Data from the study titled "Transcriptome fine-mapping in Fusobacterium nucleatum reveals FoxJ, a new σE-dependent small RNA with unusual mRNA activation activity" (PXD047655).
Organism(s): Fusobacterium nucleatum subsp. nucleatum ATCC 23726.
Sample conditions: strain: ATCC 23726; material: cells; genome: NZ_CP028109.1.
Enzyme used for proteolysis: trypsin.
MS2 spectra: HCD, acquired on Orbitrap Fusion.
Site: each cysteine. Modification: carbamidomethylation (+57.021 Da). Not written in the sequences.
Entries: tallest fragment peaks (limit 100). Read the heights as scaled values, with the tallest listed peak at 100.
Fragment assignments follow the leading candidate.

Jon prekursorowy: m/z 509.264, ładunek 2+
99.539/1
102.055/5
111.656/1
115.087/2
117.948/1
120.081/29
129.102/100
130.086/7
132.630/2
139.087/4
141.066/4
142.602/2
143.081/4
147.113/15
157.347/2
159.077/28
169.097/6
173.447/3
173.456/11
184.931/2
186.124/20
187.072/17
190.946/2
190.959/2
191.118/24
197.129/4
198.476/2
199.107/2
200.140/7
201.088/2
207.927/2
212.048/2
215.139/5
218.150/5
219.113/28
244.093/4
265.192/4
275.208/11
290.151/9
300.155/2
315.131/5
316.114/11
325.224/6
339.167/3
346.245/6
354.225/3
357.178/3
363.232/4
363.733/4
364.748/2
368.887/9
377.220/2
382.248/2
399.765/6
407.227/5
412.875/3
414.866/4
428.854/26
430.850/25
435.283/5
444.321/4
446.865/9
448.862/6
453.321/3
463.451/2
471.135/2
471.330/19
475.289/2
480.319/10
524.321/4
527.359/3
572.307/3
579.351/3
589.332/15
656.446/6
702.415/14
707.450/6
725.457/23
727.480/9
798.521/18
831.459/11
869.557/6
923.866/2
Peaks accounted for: 102.055 [imm(E)], 129.102 [y1-18], 130.086 [y1-17], 147.113 [y1], 159.077 [a2], 187.072 [b2], 275.208 [y2], 315.131 [internal-NEA], 316.114 [b3], 339.167 [internal-EIN-18], 346.245 [y3], 357.178 [internal-EIN], 407.227 [y7-18^2], 475.289 [y4], 572.307 [y5-17], 589.332 [y5], 702.415 [y6], 831.459 [y7]
Rank 1: DAEINEAKK - firm, 99%
Modified residues: none; Molecular formula: C42H72N12O17; Intensity explained: 38%; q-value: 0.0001; Species: Fusobacterium nucleatum; Precursor neutral mass: 1016.513 Da; Residues the ladder does not order: D1-A2
Likely also present: FAAAGKPVKK, charge 2, m/z 508.82; its peaks: 219.113 [b2], 290.151 [b3], 471.330 [y4], 656.446 [y6], 727.480 [y7], 798.521 [y8], 869.557 [y9]